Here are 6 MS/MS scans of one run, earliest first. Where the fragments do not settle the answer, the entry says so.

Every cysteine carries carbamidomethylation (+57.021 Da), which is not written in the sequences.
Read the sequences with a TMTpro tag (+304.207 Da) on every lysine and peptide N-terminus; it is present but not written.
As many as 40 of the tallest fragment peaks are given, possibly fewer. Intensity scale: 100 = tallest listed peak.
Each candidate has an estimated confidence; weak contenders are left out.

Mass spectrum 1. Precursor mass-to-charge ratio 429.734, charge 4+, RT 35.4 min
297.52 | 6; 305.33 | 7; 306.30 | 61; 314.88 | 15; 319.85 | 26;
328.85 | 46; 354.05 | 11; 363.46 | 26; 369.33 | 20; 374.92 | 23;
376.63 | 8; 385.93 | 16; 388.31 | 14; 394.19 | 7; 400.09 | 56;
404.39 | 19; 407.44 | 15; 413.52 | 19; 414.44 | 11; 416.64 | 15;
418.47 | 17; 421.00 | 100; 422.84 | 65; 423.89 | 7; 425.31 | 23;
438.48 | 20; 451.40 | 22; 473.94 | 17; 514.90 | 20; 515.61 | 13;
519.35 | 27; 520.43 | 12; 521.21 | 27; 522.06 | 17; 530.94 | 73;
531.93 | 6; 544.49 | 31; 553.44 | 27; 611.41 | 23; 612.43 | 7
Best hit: VDHNTPHCK
Confidence: 99%
Backbone bonds with an ion: 6 of 8; Protein: Fe-S cluster assembly protein SufD (sufD, A0A5P2AXJ1); Protein positions: 257-265; Observed mass: 1714.907 Da; Stretches of unproven order: T5-H7
Assignments:
451.40 y1
611.41 y2
306.30 y2²⁺
473.94 y5²⁺
530.94 y6²⁺
400.09 y7³⁺
404.39 b1
519.35 b2
328.85 b3²⁺
385.93 b4²⁺
553.44 b7²⁺
544.49 b7-H2O²⁺
520.43 b2 iso1
612.43 y2 iso1

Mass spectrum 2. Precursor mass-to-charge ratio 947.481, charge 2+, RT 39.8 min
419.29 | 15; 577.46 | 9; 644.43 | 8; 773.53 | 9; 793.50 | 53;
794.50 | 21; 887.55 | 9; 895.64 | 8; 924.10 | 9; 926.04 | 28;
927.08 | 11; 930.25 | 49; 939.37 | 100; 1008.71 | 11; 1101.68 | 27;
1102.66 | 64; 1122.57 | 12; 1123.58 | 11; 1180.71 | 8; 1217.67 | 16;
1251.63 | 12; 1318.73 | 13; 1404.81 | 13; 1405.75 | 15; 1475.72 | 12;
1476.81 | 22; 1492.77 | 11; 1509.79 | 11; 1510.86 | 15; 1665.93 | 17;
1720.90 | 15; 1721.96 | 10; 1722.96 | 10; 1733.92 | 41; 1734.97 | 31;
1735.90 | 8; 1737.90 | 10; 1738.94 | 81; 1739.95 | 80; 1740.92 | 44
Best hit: NASTN[Deamidated]TNNGASTAPLR
Confidence: 90%
Not ruled out: NASTNTNN[Deamidated]GASTAPLR, probability 5%
These differ only in where the modification sits.
Backbone bonds with an ion: 8 of 15; Protein: DNA-directed RNA polymerase subunit beta (rpoB, A0A5P2DNL4); Protein positions: 6-21; Observed mass: 1892.947 Da; Stretches of unproven order: T4-N5, T6-N7, G9-A10, S11-A13, P14-R16
Assignments, assuming the first:
644.43 y6
1101.68 y11
1404.81 y14
1475.72 y15
419.29 b1
577.46 b3
793.50 b5
1008.71 b7
1122.57 b8
1509.79 b13
1492.77 b13-NH3
939.37 parent-NH3²⁺
794.50 b5 iso1

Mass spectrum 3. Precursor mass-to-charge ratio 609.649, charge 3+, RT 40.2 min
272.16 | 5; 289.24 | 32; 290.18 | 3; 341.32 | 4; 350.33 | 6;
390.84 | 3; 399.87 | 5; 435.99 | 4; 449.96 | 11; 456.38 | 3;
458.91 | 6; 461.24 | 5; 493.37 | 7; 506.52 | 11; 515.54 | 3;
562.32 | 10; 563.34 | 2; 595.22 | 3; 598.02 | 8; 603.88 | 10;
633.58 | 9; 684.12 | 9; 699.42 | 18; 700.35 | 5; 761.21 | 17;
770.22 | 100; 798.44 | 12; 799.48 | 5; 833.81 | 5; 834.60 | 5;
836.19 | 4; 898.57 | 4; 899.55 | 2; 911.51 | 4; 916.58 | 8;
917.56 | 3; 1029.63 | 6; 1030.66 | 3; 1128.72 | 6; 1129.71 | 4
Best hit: STPDQT[Dehydrated]IVHTGDNR
Confidence: 40%
Not ruled out: STPD[Dehydrated]QTIVHTGDNR, probability 35%; S[Dehydrated]TPDQTIVHTGDNR, probability 5%; ST[Dehydrated]PDQTIVHTGDNR, probability 5%
These differ only in where the modification sits.
Observed mass: 1825.925 Da
Assignments, assuming the first:
289.24 y2
461.24 y4
562.32 y5
699.42 y6
350.33 y6²⁺
798.44 y7
399.87 y7²⁺
911.51 y8
456.38 y8²⁺
493.37 b2
916.58 b6
1029.63 b7
515.54 b7²⁺
1128.72 b8
633.58 b9²⁺
684.12 b10²⁺
770.22 b12²⁺
272.16 y2-NH3
390.84 y7-H2O²⁺
898.57 b6-H2O
506.52 b7-H2O²⁺
761.21 b12-H2O²⁺
603.88 parent-H2O³⁺
563.34 y5 iso1
700.35 y6 iso1
799.48 y7 iso1
917.56 b6 iso1
1030.66 b7 iso1
1129.71 b8 iso1

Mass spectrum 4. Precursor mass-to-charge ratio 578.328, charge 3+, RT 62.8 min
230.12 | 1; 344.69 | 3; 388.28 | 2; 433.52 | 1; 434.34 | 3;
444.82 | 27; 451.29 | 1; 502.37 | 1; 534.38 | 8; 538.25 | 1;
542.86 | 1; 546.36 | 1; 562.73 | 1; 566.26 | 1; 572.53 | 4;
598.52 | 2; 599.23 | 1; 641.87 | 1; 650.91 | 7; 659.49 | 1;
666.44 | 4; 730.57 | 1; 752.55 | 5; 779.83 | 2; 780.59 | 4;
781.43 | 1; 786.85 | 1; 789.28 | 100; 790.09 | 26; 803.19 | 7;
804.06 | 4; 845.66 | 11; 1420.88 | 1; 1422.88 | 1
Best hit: not identified
Observed mass: 1731.962 Da

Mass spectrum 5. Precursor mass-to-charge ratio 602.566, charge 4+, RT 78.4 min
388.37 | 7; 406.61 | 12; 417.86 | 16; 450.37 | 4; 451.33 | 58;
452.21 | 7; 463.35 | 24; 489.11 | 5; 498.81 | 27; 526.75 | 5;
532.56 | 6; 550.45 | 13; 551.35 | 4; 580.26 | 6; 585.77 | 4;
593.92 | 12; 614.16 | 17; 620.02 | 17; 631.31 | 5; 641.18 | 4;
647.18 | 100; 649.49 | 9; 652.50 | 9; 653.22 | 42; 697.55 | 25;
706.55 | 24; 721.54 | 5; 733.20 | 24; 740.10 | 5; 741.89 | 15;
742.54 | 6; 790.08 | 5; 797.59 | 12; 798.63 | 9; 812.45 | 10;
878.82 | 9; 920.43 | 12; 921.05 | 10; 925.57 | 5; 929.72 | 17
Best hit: EAFCLANTD[Dehydrated]AVDYTVK
Confidence: 15%
Not ruled out: EAFCLANT[Dehydrated]DAVDYTVK, probability 15%; EAFCLANTDAVD[Dehydrated]YTVK, probability 5%
These differ only in where the modification sits.
Observed mass: 2406.235 Da
Assignments, assuming the first:
451.33 y1
550.45 y2
649.49 y9²⁺
706.55 y10²⁺
741.89 y11²⁺
652.50 b3
812.45 b4
925.57 b5
740.10 b11²⁺
697.55 y10-H2O²⁺
797.59 b12²⁺ or y4-NH3
878.82 y13²⁺ or b13²⁺
929.72 b14²⁺ or y5
452.21 y1 iso1
551.35 y2 iso1

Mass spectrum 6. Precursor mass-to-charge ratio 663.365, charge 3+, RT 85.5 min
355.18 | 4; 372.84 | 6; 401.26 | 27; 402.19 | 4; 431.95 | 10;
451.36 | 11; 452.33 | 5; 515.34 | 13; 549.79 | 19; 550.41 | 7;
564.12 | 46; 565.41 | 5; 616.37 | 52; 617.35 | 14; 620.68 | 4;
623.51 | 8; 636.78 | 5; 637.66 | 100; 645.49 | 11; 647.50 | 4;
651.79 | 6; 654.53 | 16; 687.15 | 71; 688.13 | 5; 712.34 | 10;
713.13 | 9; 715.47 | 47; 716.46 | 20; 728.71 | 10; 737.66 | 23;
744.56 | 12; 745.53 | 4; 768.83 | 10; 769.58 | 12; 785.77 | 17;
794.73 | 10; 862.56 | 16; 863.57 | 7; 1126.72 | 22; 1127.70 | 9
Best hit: VQLVGDD[Dehydrated]LFVTNPER
Confidence: 30%
Not ruled out: VQLVGD[Dehydrated]DLFVTNPER, probability 30%; VQIVGD[Dehydrated]DLFVTNPER, probability 30%
Observed mass: 1987.073 Da
Assignments, assuming the first:
401.26 y3
515.34 y4
616.37 y5
715.47 y6
862.56 y7
431.95 y7²⁺
645.49 b3
744.56 b4
372.84 b4²⁺
1126.72 b8
564.12 b8²⁺
637.66 b9²⁺
687.15 b10²⁺
737.66 b11²⁺
794.73 b12²⁺
785.77 b12-H2O²⁺
728.71 b11-H2O²⁺ or y13²⁺
402.19 y3 iso1
617.35 y5 iso1
716.46 y6 iso1
745.53 b4 iso1
863.57 y7 iso1
1127.70 b8 iso1

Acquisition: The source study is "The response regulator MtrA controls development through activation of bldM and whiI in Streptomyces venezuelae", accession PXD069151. Species sampled: Streptomyces venezuelae. The study asks how the response regulator MtrA controls development in Streptomyces venezuelae, whose deletion mutant is bald on R2YE but sporulates on MYM agar. Wild-type and mtrA deletion strains were grown on MYM or R2YE (without glucose) agar and compared by TMT-multiplexed proteomics. Sample details: strain: NRRL B-65442; material: mycelium from agar colonies; time: 5 days; mixed channels: wild type and mtrA deletion, each on MYM agar and R2YE agar; genome: NZ_CP018074.1. Proteolytic enzyme: trypsin. MS2 spectra: CID, acquired on Orbitrap Eclipse. Fragment m/z values are accurate only to about 0.5.